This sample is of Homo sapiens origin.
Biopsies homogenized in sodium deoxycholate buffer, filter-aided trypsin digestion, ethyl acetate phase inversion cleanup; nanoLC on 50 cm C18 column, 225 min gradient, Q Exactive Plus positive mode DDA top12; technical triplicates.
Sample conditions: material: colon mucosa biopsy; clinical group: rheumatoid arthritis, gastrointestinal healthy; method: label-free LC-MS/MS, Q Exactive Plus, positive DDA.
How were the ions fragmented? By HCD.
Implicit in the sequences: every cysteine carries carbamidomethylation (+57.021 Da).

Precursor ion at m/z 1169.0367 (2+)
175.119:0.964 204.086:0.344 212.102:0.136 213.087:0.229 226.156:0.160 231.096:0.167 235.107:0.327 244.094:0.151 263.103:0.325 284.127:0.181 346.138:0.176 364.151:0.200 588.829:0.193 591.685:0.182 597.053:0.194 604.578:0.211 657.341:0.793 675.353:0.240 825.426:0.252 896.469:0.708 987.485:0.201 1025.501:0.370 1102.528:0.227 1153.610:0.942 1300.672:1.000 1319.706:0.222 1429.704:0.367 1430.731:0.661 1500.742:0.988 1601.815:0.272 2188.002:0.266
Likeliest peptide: DFTEDQTAEFKEAFQLFDR
Estimated probability: 0.99
Mods: none
Molecular formula: C105H149N25O36
Theoretical neutral mass: 2336.0597 Da
Matched intensity: 68%
Bond coverage: 11 of 18
Source protein: Myosin light polypeptide 6 (MYL6, P60660)
Position in protein: 3-21
Taxon: Homo sapiens
Measured neutral mass: 2336.059 Da
Residues whose order the peaks leave open: D1-F2, E4-Q6, F14-D18
Peak labels:
y(1)	175.119
int(TE-H2O)	213.087
int(TE)	231.096
a(2)	235.107
int(DQ)	244.094
b(2)	263.103
b(3)-H2O	346.138
b(3)	364.151
y(6)	825.426
y(7)	896.469
y(16) 2+	987.485
y(8)	1025.501
y(18)-H2O 2+	1102.528
y(9)	1153.610
y(10)	1300.672
y(11)	1429.704
y(12)	1500.742
y(13)	1601.815